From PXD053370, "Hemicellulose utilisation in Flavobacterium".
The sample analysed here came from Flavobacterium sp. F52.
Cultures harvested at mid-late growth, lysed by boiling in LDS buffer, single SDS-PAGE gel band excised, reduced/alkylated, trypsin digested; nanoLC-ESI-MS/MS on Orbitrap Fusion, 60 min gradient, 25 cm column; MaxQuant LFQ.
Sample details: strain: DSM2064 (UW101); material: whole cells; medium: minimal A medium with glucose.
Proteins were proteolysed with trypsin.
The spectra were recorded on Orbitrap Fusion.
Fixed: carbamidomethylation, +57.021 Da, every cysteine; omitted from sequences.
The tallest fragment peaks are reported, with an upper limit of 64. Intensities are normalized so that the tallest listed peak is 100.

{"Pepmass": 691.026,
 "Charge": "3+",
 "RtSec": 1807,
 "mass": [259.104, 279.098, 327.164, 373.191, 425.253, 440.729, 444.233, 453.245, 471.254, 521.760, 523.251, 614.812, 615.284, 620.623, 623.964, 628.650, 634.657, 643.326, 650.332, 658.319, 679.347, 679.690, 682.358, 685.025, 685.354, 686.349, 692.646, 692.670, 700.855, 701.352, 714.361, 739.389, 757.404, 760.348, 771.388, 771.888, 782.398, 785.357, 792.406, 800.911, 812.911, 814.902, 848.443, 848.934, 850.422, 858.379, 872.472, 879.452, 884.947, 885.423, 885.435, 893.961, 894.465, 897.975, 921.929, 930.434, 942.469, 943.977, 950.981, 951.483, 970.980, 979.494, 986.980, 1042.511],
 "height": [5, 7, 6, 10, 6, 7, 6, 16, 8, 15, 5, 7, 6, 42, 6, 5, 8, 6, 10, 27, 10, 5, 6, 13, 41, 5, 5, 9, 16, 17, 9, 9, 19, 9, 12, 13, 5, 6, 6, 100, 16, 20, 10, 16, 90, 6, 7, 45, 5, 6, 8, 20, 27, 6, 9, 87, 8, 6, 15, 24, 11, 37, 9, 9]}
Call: LGNSVSITASVYPDKTFSGK (confidence 99%)
Molecular formula: C92H147N23O31
Calculated monoisotopic mass: 2070.0633 Da
Bonds covered: 10 of 19
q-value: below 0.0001
Peak identities:
y7 782.398
y8 879.452
y9 1042.511
y9(2+) 521.760
y11(2+) 614.812
y12(2+) 650.332
y13(2+) 700.855
y15(2+) 800.911
y17(2+) 893.961
y18(2+) 950.981
y19(2+) 979.494
b5 471.254
y18-NH3(2+) 942.469
y19-NH3(2+) 970.980
b5-H2O 453.245
parent-H2O(3+) 685.025
parent-NH3(3+) 685.354
int GNS 259.104
y13(2+) iso1 701.352
y17(2+) iso1 894.465
y18(2+) iso1 951.483